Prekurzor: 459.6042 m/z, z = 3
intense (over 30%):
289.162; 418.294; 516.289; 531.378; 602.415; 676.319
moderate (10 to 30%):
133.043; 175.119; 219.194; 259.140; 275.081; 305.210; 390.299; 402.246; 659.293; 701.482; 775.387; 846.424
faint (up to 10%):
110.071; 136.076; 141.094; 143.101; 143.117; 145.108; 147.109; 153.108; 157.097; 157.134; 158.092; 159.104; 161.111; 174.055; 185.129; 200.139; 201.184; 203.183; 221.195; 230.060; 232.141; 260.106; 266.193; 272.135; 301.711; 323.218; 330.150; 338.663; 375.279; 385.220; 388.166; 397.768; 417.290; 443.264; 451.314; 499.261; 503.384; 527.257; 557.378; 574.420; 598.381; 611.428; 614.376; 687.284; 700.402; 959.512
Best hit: [iTRAQ8plex]-IIAVC[Carbamidomethyl]NIGGR (almost certain)
Mods: an iTRAQ 8-plex tag on the N-terminus and carbamidomethylation on C5
Formula: C52[13C]7H105N18[15N]O16S
Precursor error: -0.4 ppm
Explained intensity: 77%
Backbone bonds with an ion: 9 of 9
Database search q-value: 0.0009
From protein: 60S ribosomal protein L23 (rpl14, B7GDH3)
Protein positions: 42-51
Protein's organism: Phaeodactylum tricornutum
Precursor neutral mass: 1375.791 Da
Stretches of unproven order: none
Peak labels:
C(cam) immonium	133.04
int. IA-CO	157.13
y1-NH3	158.09
y1	175.12
int. IA	185.13
y2	232.14
int. VC[Carbamidomethyl]	260.11
y3-NH3	272.14
int. C[Carbamidomethyl]N	275.08
y3	289.16
cleaved tag	305.21
y6-NH3^2	330.15
y6^2	338.66
y4-NH3	385.22
int. C[Carbamidomethyl]NI	388.17
a1	390.30
y4	402.25
b1	418.29
y5-NH3	499.26
a2	503.38
y5	516.29
b2	531.38
a3	574.42
b3	602.42
y6-NH3	659.29
y6	676.32
b4	701.48
y7	775.39
y8	846.42
y9	959.51

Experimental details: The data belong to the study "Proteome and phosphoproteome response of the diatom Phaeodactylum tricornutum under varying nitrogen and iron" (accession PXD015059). Sample species: Phaeodactylum tricornutum. Recorded for this sample: material: cells. The proteins were cleaved with trypsin. The data come from LTQ Orbitrap Velos.